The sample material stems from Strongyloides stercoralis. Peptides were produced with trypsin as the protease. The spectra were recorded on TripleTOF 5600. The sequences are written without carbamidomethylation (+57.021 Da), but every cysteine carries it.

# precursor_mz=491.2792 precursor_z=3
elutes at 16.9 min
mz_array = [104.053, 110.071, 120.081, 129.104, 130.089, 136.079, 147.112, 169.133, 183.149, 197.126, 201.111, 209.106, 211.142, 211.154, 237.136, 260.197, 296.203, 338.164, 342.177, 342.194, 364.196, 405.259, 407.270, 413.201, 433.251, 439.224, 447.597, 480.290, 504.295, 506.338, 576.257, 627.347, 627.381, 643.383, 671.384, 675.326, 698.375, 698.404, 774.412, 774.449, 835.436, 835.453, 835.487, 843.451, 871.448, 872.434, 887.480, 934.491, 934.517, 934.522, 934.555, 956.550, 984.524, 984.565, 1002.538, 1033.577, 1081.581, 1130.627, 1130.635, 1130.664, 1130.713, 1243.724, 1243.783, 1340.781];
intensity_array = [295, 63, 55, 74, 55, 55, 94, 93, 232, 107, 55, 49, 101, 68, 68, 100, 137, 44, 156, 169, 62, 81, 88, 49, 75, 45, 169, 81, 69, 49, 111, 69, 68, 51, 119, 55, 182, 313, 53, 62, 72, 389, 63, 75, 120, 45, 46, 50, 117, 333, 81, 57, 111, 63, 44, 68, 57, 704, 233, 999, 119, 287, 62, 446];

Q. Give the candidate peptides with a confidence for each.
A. MPLPVVHAFGYLK, 99%

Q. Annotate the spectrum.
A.
1340.781 → y12
835.453 → y7
104.053 → imm. M
1243.724 → y11
1130.635 → y10
698.375 → y6
447.597 → y12 3+
934.517 → y8
260.197 → y2
147.112 → y1
480.290 → y4
129.104 → y1-H2O
504.295 → int(PVVHA)
627.347 → y5
1033.577 → y9
110.071 → imm. H
120.081 → imm. F
136.079 → imm. Y
506.338 → int(PLPVV)